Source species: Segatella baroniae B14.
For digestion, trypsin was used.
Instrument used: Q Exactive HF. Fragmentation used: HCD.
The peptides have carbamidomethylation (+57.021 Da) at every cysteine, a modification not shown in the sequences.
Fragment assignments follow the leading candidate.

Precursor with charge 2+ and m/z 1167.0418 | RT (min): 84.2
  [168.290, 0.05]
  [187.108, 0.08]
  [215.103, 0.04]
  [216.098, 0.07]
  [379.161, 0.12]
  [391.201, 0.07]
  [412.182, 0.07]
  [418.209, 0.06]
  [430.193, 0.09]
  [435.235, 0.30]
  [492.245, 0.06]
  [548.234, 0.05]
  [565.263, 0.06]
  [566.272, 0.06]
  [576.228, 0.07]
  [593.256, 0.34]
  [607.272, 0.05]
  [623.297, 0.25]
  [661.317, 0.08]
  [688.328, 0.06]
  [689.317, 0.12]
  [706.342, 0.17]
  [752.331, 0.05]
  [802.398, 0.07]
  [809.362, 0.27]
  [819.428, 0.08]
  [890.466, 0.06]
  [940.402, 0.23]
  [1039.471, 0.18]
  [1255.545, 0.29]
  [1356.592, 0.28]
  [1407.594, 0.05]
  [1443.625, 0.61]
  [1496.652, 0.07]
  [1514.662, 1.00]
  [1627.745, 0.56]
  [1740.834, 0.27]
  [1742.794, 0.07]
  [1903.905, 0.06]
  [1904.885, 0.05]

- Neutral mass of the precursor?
  The expression (m/z − 1.00728) × 2 evaluates to 2332.069 Da.

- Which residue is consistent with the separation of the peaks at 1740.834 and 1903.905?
  A gap of 163.071 fits tyrosine (Y), residue mass 163.063.

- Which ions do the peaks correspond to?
  - 435.235: y3 +PYR
- 566.272: y4 +M
- 623.297: y5 +G
- 809.362: y7 +GE
- 940.402: y8 +M
- 1039.471: y9 +V
- 1255.545: y11 +SE
- 1356.592: y12 +T
- 1443.625: y13 +S
- 1514.662: y14 +A
- 1627.745: y15 +I
- 1740.834: y16 +L
- 1903.905: y17 +Y
- 215.103: b2 +DV
- 430.193: b4 +TN
- 593.256: b5 +Y
- 706.342: b6 +L
- 819.428: b7 +I
- 890.466: b8 +A
- 418.209: y3-NH3
- 1496.652: y14-H2O
- 412.182: b4-H2O
- 576.228: b5-NH3
- 688.328: b6-H2O
- 689.317: b6-NH3
- 802.398: b7-NH3
- 187.108: a2
- 565.263: a5
- 216.098: internal-TN
- 379.161: internal-TNY
- 492.245: internal-TNYL

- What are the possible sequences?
  DVTNYLIASTSEVMGEGMPYR (prob. 99%)